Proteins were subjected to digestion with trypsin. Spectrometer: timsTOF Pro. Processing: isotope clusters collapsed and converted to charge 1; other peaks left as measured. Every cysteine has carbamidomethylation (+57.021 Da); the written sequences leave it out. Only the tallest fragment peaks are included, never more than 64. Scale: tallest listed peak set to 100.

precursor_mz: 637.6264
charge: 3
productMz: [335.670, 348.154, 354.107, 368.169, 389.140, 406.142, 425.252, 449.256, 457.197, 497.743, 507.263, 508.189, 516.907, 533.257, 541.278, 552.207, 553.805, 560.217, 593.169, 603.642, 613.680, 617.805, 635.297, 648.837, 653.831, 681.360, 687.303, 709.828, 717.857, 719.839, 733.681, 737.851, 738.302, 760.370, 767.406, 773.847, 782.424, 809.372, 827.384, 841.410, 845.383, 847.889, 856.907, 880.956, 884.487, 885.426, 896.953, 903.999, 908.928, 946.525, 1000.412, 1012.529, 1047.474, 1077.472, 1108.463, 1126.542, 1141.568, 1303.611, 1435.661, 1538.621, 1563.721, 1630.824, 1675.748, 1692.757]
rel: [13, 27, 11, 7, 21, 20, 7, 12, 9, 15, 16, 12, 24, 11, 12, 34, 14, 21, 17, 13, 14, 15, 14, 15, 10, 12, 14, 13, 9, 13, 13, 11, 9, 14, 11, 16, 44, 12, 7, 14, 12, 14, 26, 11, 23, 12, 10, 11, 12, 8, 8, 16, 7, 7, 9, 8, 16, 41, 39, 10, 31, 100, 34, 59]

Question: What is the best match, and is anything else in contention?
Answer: AFEQMYEETLQTQHR
Reliability: high

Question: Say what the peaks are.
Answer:
b3 348.154
y4 541.278
internal EQMY 552.207
y11-NH3^2 709.828
y12-NH3^2 773.847
y6 782.424
y9 1141.568
y11 1435.661
y12 1563.721
y13-NH3 1675.748
y13 1692.757

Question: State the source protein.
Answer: ATP-binding cassette sub-family B member 5 (Abcb5, B5X0E4), residues 896 to 910.

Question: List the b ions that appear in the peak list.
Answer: b3.